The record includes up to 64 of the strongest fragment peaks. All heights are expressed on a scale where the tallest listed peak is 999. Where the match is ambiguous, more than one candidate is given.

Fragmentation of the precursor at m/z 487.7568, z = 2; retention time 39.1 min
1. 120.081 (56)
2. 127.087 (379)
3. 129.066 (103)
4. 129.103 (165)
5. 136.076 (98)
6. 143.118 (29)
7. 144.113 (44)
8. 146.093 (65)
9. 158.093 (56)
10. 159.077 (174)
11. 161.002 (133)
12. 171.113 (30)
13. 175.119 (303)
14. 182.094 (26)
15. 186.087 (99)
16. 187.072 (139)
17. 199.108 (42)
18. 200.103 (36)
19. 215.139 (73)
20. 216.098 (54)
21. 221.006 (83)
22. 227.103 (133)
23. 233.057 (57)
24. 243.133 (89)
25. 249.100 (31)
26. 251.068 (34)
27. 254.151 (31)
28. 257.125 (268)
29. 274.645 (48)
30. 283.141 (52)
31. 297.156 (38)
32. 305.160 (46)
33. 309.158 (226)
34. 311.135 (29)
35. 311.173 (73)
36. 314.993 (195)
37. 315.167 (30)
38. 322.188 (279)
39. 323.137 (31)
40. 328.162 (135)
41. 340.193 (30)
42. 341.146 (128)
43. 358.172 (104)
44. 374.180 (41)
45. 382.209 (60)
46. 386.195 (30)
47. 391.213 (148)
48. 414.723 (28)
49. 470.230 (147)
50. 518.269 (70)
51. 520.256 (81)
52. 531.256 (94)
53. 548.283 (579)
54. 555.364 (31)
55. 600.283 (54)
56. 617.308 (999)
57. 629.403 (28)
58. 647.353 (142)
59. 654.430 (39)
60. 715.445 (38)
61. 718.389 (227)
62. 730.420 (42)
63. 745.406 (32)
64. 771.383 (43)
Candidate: AGQAVPEFR (0.99)
Mods: none
Chemical formula: C43H67N13O13
Precursor mass error: +0.9 ppm
Explained intensity: 33%
Bond coverage: 6 of 8
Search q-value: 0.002
Organism: Salpingoeca rosetta
Precursor neutral mass: 973.499 Da
Ions assigned:
* 120.081 = imm. F
* 129.066 = b2
* 158.093 = y1-NH3
* 175.119 = y1
* 257.125 = b3
* 274.645 = y4^2
* 305.160 = y2-NH3
* 311.135 = b4-NH3
* 322.188 = y2
* 328.162 = b4
* 414.723 = y7-H2O^2
* 531.256 = y4-NH3
* 548.283 = y4
* 647.353 = y5
* 718.389 = y6

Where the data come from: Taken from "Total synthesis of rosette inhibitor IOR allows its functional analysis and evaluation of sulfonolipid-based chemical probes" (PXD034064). enzyme=trypsin.